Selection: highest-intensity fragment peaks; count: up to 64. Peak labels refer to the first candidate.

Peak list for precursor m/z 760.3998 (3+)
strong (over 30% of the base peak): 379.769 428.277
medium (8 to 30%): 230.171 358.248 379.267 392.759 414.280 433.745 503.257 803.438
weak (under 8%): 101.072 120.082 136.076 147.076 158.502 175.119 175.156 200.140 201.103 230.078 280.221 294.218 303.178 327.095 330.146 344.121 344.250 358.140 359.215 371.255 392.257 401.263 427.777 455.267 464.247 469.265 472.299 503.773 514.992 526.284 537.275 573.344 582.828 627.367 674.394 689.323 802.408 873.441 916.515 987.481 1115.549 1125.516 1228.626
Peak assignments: immonium Q (101.07); y1 (175.12); tag ion (230.17); b1++ (294.22); y2 (303.18); b2++ (358.25); b3++ (433.75); b4++ (469.27); y4 (503.26); b5++ (526.28); b6++ (582.83); y6 (689.32); y7 (802.41); y8 (873.44); y9 (987.48); y10 (1115.55); y11 (1228.63)
Sequence: [TMT6plex]-K[TMT6plex]QC[Trioxidation]ANLQNAIADAEQR
Reliability: 90%
PTMs: a TMT 6/10/11-plex tag on the N-terminus, a TMT 6/10/11-plex tag on K1 and trioxidation on C3; Cleavages seen: 13 of 15; Precursor neutral mass: 2278.178 Da; Residues the ladder does not order: A11-D12, A13-E14

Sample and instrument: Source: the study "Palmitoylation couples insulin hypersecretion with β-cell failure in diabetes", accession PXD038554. Species of origin: Mus musculus. The sample: material: pancreatic islets; extract: acyl-RAC palmitoylated protein enrichment. Enzyme used for proteolysis: trypsin. The spectra were recorded on Q Exactive HF.